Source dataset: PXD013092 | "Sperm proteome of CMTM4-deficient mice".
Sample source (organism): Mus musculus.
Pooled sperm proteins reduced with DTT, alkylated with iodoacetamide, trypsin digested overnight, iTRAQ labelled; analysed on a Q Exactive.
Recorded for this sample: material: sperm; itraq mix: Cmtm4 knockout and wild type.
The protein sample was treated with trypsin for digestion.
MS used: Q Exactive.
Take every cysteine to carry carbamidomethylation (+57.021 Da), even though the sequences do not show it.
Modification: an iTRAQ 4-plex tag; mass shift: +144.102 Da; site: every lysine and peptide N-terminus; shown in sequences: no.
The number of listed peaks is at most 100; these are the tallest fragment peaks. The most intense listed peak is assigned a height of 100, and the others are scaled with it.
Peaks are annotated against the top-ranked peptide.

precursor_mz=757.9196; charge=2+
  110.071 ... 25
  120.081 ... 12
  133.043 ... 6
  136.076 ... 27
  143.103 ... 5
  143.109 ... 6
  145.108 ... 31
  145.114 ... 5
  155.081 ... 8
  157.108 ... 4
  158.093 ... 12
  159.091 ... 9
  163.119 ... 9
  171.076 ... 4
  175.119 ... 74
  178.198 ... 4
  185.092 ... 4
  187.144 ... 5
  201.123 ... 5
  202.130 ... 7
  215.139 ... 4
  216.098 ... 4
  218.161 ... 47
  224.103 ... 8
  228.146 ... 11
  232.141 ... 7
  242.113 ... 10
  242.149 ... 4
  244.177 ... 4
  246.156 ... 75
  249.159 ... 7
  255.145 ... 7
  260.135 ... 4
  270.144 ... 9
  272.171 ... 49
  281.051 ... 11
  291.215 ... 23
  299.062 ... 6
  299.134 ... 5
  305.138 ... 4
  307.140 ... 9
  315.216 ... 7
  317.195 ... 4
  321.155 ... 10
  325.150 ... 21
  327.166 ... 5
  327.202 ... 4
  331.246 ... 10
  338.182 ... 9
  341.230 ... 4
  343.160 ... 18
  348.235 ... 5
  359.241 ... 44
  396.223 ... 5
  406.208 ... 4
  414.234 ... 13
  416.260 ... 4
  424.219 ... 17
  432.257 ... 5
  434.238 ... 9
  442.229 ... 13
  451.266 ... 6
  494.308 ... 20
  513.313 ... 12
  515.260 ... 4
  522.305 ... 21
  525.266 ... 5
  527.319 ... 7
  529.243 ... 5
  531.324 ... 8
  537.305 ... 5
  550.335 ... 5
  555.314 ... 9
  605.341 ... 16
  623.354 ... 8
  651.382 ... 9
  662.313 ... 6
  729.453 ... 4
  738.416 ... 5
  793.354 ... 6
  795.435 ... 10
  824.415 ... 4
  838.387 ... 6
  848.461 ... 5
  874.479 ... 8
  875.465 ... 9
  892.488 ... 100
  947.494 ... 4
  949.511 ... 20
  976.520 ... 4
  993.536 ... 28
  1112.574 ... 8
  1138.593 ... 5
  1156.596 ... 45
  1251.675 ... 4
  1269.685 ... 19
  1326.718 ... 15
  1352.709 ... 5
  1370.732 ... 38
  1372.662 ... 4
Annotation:
175.12 → y1 +R
338.18 → y2 +Y
451.27 → y3 +L
550.34 → y4 +V
651.38 → y5 +T
738.42 → y6 +S
795.44 → y7 +G
892.49 → y8 +P
993.54 → y9 +T
1156.60 → y10 +Y
1269.69 → y11 +I
246.16 → b1 +T
359.24 → b2 +I
522.31 → b3 +Y
623.35 → b4 +T
157.11 → y1-H2O
158.09 → y1-NH3
321.16 → y2-NH3
434.24 → y3-NH3
874.48 → y8-H2O
875.47 → y8-NH3
1138.59 → y10-H2O
1251.68 → y11-H2O
341.23 → b2-H2O
605.34 → b4-H2O
947.49 → b8-H2O
218.16 → a1
331.25 → a2
494.31 → a3
155.08 → int(PG)
201.12 → int(TV)
224.10 → int(PGS-H2O)
242.11 → int(PGS)
343.16 → int(TPGS)
442.23 → int(PGSTV)
555.31 → int(PGSTVL)
136.08 → imm(Y)
145.11 → tag ion
Plausible peptides:
* TIYTPGSTVLYR (confidence 0.99)
Mods: only the fixed ones
Bonds covered: 11 of 11
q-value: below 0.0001